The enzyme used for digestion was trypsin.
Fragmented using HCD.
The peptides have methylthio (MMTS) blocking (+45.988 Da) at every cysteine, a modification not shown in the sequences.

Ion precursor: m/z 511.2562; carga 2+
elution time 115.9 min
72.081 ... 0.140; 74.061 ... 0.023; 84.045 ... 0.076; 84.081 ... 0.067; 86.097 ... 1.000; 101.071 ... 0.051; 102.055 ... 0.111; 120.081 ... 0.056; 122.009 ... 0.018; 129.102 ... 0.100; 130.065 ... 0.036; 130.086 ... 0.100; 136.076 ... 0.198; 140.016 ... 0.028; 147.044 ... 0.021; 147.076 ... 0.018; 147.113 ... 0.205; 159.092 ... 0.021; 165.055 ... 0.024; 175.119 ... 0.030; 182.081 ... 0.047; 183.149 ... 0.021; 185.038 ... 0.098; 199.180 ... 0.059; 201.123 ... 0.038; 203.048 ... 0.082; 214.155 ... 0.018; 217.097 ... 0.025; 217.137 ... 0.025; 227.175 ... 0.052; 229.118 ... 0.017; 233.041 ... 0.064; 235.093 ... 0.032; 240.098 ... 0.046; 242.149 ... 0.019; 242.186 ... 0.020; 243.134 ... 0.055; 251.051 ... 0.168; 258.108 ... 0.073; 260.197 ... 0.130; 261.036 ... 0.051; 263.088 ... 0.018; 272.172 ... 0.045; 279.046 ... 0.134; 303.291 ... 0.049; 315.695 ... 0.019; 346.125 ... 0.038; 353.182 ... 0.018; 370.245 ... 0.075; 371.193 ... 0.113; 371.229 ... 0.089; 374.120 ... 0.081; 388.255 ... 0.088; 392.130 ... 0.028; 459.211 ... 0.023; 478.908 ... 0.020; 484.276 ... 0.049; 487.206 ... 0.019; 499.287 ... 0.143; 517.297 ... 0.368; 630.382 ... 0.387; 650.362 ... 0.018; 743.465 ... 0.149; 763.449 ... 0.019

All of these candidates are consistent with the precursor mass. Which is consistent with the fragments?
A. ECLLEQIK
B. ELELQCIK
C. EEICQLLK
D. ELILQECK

Candidate A: ECLLEQIK.

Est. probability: 99%
Annotation: 147.11 (y1), 260.20 (y2), 388.26 (y3), 517.30 (y4), 630.38 (y5), 315.70 (y5^2), 743.47 (y6), 279.05 (b2), 392.13 (b3), 129.10 (y1-H2O), 130.09 (y1-NH3), 242.19 (y2-H2O), 370.25 (y3-H2O), 371.23 (y3-NH3), 499.29 (y4-H2O), 261.04 (b2-H2O), 374.12 (b3-H2O), 487.21 (b4-H2O), 102.06 (a1), 251.05 (a2), 199.18 (internal LL-CO), 214.16 (internal QI-CO), 227.18 (internal LL), 235.09 (internal CL-CO), 240.10 (internal EQ-H2O), 242.15 (internal QI), 243.13 (internal LE), 258.11 (internal EQ), 263.09 (internal CL), 353.18 (internal LEQ-H2O), 371.19 (internal LEQ), 484.28 (internal LLEQ), 84.05 (imm(E-H2O)), 84.08 (imm(K-NH3)), 86.10 (imm(L/I)), 101.07 (imm(Q))